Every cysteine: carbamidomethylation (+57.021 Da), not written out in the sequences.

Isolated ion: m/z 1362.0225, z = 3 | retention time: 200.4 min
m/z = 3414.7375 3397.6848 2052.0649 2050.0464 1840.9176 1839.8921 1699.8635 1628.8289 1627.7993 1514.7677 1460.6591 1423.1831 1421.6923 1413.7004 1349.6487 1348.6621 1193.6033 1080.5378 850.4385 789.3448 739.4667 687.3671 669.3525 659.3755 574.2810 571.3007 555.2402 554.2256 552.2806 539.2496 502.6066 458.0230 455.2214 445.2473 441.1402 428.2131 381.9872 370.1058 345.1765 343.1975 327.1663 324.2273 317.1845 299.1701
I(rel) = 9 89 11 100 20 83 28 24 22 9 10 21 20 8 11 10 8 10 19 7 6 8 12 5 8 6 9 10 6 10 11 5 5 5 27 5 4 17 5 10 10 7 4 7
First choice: SGSITQIPILTMPNDDITHPIPDLTGYITEGQIYVDR
Confidence in the match: 90%
Mods: none
Monoisotopic mass: 4083.0511 Da
Protein match: Vacuolar proton pump subunit B (G4LWA8)
Residues: 325-361
Protein's organism: Schistosoma mansoni
Neutral mass: 4083.046 Da
Order taken from the database: S1-I4, T5-Q6, P8-M12, P13-H19, P20-I21, P22-L24, G26-Y27, T29-E30, G31-I33, Y34-R37
Ions assigned: 299.17 is int GQI, 324.23 is int IPI, 327.17 is b4-H2O, 343.20 is int ITQ, 345.18 is b4, 428.21 is b5-H2O, 552.28 is y4, 555.24 is int PNDDI, 574.28 is b6, 659.38 is a7, 669.35 is b7-H2O, 687.37 is b7, 850.44 is y7, 1080.54 is y9, 1193.60 is y10, 1413.70 is y12, 1421.69 is y25²⁺, 1514.77 is y13, 1839.89 is y16, 2050.05 is y18, 3397.68 is y30

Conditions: The sample derives from Schistosoma mansoni. Sample details: material: male posterior third (back end); time: adult, 45 days after mouse infection; sex: male. The protease used was trypsin.